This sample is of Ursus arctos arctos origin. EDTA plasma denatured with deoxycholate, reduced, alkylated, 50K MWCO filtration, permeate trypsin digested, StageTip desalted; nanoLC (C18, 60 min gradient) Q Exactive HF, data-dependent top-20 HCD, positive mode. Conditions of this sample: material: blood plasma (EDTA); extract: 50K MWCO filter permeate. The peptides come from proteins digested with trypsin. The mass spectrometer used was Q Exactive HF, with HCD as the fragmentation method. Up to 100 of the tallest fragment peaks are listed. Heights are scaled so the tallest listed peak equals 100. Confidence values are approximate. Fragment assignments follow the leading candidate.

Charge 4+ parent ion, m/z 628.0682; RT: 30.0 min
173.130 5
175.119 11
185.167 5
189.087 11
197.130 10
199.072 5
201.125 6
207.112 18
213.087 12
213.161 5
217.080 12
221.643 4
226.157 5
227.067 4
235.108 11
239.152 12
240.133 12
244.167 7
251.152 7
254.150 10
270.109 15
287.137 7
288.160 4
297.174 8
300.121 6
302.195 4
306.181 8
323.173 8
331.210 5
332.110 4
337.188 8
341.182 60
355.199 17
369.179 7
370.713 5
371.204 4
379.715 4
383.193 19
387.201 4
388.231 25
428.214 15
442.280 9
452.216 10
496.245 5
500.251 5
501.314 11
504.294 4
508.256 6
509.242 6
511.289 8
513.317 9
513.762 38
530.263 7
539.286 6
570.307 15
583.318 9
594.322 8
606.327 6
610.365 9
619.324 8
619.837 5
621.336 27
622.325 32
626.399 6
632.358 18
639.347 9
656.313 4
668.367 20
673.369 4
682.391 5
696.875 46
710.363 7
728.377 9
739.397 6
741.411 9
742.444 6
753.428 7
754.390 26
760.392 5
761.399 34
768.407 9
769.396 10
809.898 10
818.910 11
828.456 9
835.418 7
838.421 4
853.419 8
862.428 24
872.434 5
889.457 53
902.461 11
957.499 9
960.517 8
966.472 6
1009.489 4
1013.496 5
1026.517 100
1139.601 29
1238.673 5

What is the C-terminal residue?
Arginine (R).

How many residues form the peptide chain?
Residues: 23.

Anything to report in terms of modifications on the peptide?
No, none.

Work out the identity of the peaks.
175.119 y1 | 185.167 int VI-CO | 197.130 int PV | 207.112 int FS-CO | 213.087 int PD | 213.161 int VI | 226.157 int KP | 235.108 int FS | 239.152 b2-H2O | 240.133 b2-NH3 | 251.152 int IH | 254.150 int GPV | 270.109 int PDG | 331.210 y3 | 332.110 int SED | 337.188 b3-NH3 | 341.182 int KPD | 369.179 int DGPV | 371.204 y4-NH3 | 383.193 int PDGI | 388.231 y4 | 452.216 b4-NH3 | 501.314 y5 | 508.256 b5-H2O | 509.242 b5-NH3 | 513.762 y9^2+ | 530.263 int PDGIF | 570.307 y10^2+ | 619.837 y11^2+ | 621.336 b6-H2O | 622.325 b6-NH3 | 632.358 y6 | 639.347 b6 | 668.367 y12^2+ | 696.875 y13^2+ | 754.390 y14^2+ | 761.399 y7 | 768.407 b7-H2O | 769.396 b7-NH3 | 809.898 y15-H2O^2+ | 818.910 y15^2+ | 853.419 y16-H2O^2+ | 862.428 y16^2+ | 872.434 y8-NH3 | 889.457 y8 | 1009.489 y9-NH3 | 1026.517 y9 | 1139.601 y10 | 1238.673 y11

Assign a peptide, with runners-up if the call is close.
QKPDGIFSEDGPVIHQEMIGGVR
How sure: 99%
Other possibilities: none

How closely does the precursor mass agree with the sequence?
Theoretical m/z = 628.0681, thus error = +0.2 ppm.